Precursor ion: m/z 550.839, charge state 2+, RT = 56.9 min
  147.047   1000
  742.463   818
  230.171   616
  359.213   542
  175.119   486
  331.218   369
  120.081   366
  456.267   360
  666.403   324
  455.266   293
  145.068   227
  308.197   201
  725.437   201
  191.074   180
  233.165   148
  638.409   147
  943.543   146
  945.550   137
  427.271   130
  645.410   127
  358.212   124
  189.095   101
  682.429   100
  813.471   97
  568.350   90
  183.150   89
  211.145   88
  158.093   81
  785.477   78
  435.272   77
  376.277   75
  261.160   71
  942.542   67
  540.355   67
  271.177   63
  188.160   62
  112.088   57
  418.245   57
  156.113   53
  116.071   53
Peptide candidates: {"(tmt)-EPPIFIR": "secure"}
Molecular formula: C50[13C]4H86N11[15N]O12
Theoretical neutral mass: 1099.6593 Da
Matched intensity: 71%
Bonds covered: 5 of 6
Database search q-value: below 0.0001
Observed mass: 1099.663 Da
Stretches of unproven order: P3-I4
Explained peaks:
- 112.088: imm(R-NH3)
- 120.081: imm(F)
- 158.093: y1-NH3
- 175.119: y1
- 183.150: PI-CO internal
- 211.145: PI internal
- 230.171: intact tag
- 233.165: IF-CO internal
- 261.160: IF internal
- 271.177: y2-NH3
- 308.197: PPI internal
- 331.218: a1
- 358.212: PIF internal
- 359.213: b1
- 418.245: y3-NH3
- 435.272: y3
- 455.266: PPIF internal
- 456.267: b2
- 568.350: PPIFI internal
- 638.409: a4
- 645.410: y5
- 666.403: b4
- 725.437: y6-NH3
- 742.463: y6
- 785.477: a5
- 813.471: b5

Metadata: Biological source: Mus musculus. Sample conditions: material: skeletal muscle. The digestion used trypsin. Data acquired on Q Exactive HF.